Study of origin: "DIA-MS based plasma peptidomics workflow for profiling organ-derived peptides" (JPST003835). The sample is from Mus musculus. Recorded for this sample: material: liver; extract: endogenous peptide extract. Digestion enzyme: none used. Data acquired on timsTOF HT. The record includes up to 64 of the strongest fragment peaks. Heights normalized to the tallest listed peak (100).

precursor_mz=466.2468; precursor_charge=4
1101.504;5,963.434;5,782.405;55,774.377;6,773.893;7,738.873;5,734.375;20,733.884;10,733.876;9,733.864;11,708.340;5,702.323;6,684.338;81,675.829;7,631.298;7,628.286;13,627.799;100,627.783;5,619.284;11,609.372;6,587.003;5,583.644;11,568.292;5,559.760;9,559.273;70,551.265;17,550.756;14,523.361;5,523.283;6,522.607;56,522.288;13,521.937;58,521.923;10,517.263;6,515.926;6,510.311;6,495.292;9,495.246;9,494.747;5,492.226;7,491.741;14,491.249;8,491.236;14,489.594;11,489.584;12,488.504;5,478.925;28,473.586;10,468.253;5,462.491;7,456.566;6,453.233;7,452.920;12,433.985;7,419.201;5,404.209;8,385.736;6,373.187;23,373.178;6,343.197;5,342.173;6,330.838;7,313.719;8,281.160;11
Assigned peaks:
| m/z | ion |
|---|---|
| 281.16 | b3-H2O |
| 373.18 | y9 3+ |
| 456.57 | y11 3+ |
| 489.58 | y12 3+ |
| 492.23 | y4 |
| 495.29 | b5 |
| 521.94 | y13 3+ |
| 550.76 | y9-NH3 2+ |
| 559.27 | y9 2+ |
| 583.64 | y15 3+ |
| 619.28 | y10-NH3 2+ |
| 627.80 | y10 2+ |
| 631.30 | y5-NH3 |
| 675.83 | y11-NH3 2+ |
| 684.34 | y11 2+ |
| 702.32 | y6-NH3 |
| 733.88 | y12 2+ |
| 773.89 | y13-NH3 2+ |
| 782.41 | y13 2+ |
| 963.43 | y8-NH3 |
Call: (ac)-AGKPVLHHFNARGRME, probable
PTMs: acetylation on the N-terminus
Molecular formula: C81H128N28O21S
Calculated monoisotopic mass: 1860.9530 Da
Intensity explained: 53%
Bond coverage: 7 of 15
Order taken from the database: G2-K3, H8-R12, G13-E16